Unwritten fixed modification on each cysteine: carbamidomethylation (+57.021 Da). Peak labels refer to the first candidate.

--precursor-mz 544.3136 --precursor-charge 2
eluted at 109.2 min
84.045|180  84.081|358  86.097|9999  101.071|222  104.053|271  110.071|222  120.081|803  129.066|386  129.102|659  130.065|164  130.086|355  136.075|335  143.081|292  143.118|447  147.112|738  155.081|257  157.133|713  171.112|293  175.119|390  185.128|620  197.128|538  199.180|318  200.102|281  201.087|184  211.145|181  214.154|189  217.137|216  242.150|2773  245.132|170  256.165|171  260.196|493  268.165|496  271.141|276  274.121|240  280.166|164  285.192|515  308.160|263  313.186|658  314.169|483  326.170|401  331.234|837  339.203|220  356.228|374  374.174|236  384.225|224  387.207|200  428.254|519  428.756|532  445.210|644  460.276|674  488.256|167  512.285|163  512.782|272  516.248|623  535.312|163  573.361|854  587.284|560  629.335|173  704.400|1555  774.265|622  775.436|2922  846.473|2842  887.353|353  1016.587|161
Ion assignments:
- 147.112: y1
- 260.196: y2
- 331.234: y3
- 460.276: y4
- 573.361: y5
- 704.400: y6
- 775.436: y7
- 846.473: y8
- 1016.587: y10
- 129.066: b2
- 242.150: b3
- 313.186: b4
- 384.225: b5
- 129.102: y1-H2O
- 130.086: y1-NH3
- 101.071: a2
- 214.154: a3
- 285.192: a4
- 356.228: a5
- 535.312: prec-H2O++
- 143.081: int AA
- 143.118: int GL-CO
- 157.133: int LA-CO
- 171.112: int GL
- 185.128: int LA
- 201.087: int EA
- 217.137: int ML-CO
- 245.132: int ML
- 256.165: int LAA
- 274.121: int AAM
- 314.169: int LEA
- 374.174: int MLE
- 387.207: int LAAM
- 445.210: int AMLE
- 84.045: immonium E-H2O
- 84.081: immonium K-NH3
- 86.097: immonium L/I
- 104.053: immonium M
What it could be:
  AGLAAMLEAIK (prob. 99%)
Formula: C48H86N12O14S | Monoisotopic mass: 1086.6107 Da | Explained intensity: 78% | Backbone bonds with an ion: 10 of 10 | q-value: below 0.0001 | Order not shown by the fragments: none

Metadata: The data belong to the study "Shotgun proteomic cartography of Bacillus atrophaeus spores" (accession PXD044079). The biological material was derived from Bacillus atrophaeus ATCC 9372. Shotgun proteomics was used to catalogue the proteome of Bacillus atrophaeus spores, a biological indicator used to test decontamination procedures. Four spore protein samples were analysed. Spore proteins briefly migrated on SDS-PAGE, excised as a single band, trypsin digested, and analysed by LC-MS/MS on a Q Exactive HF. Recorded for this sample: strain: ATCC 9372; material: spores; extract: SDS-PAGE single band, trypsin digest. Digestion protease: trypsin. Acquired on Q Exactive HF.